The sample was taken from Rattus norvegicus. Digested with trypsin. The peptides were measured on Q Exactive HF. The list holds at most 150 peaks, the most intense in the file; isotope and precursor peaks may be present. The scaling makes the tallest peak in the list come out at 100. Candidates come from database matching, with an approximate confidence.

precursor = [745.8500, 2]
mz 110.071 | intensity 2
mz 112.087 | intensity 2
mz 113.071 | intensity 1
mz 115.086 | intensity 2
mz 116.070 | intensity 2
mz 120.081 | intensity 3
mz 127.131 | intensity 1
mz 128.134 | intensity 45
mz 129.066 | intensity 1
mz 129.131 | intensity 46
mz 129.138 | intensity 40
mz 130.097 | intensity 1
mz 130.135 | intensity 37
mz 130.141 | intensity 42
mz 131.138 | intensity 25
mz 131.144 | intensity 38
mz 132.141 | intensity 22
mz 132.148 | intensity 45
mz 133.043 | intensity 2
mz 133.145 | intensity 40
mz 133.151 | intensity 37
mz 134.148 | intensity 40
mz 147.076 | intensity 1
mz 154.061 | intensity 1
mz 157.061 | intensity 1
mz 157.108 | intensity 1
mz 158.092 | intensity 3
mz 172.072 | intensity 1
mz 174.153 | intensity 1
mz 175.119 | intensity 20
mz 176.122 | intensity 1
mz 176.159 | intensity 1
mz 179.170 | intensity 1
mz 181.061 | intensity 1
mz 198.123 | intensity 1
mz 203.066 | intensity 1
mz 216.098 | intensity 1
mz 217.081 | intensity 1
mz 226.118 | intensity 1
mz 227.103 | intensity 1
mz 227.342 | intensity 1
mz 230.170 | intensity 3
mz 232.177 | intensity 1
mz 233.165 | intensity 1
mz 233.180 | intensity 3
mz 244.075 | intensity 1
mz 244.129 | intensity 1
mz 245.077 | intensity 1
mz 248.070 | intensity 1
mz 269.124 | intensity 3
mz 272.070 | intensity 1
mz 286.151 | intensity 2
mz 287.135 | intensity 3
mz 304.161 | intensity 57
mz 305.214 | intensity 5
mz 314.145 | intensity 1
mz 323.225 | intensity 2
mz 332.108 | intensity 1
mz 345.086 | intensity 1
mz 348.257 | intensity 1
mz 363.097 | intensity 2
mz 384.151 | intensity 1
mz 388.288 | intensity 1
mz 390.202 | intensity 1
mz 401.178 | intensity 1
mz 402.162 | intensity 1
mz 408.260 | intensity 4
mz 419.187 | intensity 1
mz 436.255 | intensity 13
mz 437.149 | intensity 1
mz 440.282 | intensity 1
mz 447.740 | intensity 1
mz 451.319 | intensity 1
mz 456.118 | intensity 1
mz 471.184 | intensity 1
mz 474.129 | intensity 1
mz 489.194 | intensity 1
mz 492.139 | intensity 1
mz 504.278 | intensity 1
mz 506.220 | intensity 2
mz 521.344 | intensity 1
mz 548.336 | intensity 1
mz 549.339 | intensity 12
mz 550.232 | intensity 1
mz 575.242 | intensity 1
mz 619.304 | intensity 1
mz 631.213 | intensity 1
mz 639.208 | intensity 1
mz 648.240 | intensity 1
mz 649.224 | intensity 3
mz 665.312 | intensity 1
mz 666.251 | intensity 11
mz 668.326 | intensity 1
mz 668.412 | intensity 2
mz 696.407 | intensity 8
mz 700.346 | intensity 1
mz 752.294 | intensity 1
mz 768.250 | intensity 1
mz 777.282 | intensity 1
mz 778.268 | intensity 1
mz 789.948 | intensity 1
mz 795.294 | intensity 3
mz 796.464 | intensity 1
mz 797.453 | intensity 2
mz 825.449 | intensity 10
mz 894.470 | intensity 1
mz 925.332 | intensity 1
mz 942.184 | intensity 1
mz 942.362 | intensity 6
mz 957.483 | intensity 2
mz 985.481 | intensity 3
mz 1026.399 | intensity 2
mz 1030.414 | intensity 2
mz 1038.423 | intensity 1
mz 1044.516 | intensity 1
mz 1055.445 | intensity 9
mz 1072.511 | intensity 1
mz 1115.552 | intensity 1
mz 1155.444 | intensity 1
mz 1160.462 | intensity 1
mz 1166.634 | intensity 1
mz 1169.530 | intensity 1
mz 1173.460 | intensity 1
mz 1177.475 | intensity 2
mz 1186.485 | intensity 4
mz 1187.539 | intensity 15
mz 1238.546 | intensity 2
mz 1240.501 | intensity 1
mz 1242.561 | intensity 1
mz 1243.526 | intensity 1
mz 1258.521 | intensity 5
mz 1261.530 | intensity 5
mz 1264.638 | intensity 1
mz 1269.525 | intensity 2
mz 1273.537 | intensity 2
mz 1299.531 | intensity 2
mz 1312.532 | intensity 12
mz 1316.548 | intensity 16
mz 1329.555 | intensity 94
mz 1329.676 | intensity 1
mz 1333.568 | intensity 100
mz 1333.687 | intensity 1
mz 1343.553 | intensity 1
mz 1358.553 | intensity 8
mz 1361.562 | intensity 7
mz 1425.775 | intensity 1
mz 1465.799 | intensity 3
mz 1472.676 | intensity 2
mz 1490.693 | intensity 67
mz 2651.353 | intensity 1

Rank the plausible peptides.
(tmtpro)-MLFEC(cam)SDER (0.99)

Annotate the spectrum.
| m/z | ion |
|---|---|
| 1490.693 | p |
| 304.161 | y2 |
| 129.131 | reporter ion |
| 132.148 | reporter ion |
| 128.134 | reporter ion |
| 130.141 | reporter ion |
| 133.145 | reporter ion |
| 129.138 | reporter ion |
| 134.148 | reporter ion |
| 131.144 | reporter ion |
| 130.135 | reporter ion |
| 133.151 | reporter ion |
| 131.138 | reporter ion |
| 132.141 | reporter ion |
| 175.119 | y1 |
| 1187.539 | b7 |
| 436.255 | b1 |
| 549.339 | b2 |
| 666.251 | y5 |
| 825.449 | b4 |
| 1055.445 | y8 |
| 696.407 | b3 |
| 942.362 | y7 |
| 305.214 | intact tag |
| 408.260 | a1 |
| 287.135 | y2-NH3 |
| 120.081 | imm F |
| 795.294 | y6 |
| 158.092 | y1-NH3 |
| 985.481 | b5 |
| 649.224 | y5-NH3 |
| 133.043 | imm C(cam) |
| 286.151 | y2-H2O |
| 363.097 | int C(cam)SD |
| 668.412 | a3 |
| 112.087 | imm R-NH3 |
| 797.453 | a4 |
| 957.483 | a5 |
| 506.220 | y4 |
| 402.162 | y3-NH3 |
| 1072.511 | b6 |
| 419.187 | y3 |
| 521.344 | a2 |
| 925.332 | y7-NH3 |
| 401.178 | y3-H2O |
| 492.139 | int EC(cam)SD |
| 489.194 | y4-NH3 |
| 390.202 | int LFE |
| 1038.423 | y8-NH3 |
| 345.086 | int C(cam)SD-H2O |
| 1169.530 | b7-H2O |
| 437.149 | int FEC(cam) |
| 157.108 | y1-H2O |
| 777.282 | y6-H2O |
| 1044.516 | a6 |
| 127.131 | reporter ion |
| 550.232 | int LFEC(cam) |
| 176.122 | y1 isotope |
| 778.268 | y6-NH3 |
| 332.108 | int SDE |
| 648.240 | y5-H2O |

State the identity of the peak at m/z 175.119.
The m/z 175.119 peak is y1, meaning the last residue (R), charge 1+.